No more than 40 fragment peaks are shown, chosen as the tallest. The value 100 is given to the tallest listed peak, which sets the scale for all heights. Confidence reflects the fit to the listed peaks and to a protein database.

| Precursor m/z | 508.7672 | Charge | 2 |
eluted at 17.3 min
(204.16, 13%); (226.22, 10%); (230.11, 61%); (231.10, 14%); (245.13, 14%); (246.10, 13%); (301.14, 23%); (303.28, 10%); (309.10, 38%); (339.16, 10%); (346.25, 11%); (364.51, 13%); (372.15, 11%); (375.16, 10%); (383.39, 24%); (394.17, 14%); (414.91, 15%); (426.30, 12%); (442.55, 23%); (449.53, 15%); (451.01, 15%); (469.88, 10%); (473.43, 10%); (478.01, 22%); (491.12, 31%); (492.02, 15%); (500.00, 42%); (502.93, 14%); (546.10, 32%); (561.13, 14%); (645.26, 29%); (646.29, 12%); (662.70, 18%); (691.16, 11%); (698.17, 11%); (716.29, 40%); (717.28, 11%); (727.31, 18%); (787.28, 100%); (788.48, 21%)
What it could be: {"TQAAVYAHR": 0.99}
Modifications: none; Formula: C44H69N15O13; Calculated monoisotopic mass: 1015.5199 Da; Precursor mass error: -0.1 ppm; Matched intensity: 48%; Species: Bacillus subtilis
Peak annotations:
(204.16, 13%) "?"; (226.22, 10%) "?"; (230.11, 61%) "b2"; (231.10, 14%) "?"; (245.13, 14%) "?"; (246.10, 13%) "?"; (301.14, 23%) "b3"; (303.28, 10%) "?"; (309.10, 38%) "?"; (339.16, 10%) "?"; (346.25, 11%) "?"; (364.51, 13%) "?"; (372.15, 11%) "b4"; (375.16, 10%) "?"; (383.39, 24%) "?"; (394.17, 14%) "y7^2"; (414.91, 15%) "?"; (426.30, 12%) "?"; (442.55, 23%) "?"; (449.53, 15%) "?"; (451.01, 15%) "?"; (469.88, 10%) "?"; (473.43, 10%) "?"; (478.01, 22%) "?"; (491.12, 31%) "?"; (492.02, 15%) "?"; (500.00, 42%) "precursor-H2O^2"; (502.93, 14%) "?"; (546.10, 32%) "y4"; (561.13, 14%) "?"; (645.26, 29%) "y5"; (646.29, 12%) "y5+i"; (662.70, 18%) "?"; (691.16, 11%) "?"; (698.17, 11%) "?"; (716.29, 40%) "y6"; (717.28, 11%) "y6+i"; (727.31, 18%) "?"; (787.28, 100%) "y7"; (788.48, 21%) "y7+i"

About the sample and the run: Species: Bacillus subtilis subsp. subtilis NCIB 3610 = ATCC 6051 = DSM 10. Sample details: strain: NCIB 3610; material: pellicle biofilm cells; time: 28 h. Peptides were generated by digestion with trypsin. Fragmentation = HCD. The fragment scans are low resolution (about ±0.5 m/z).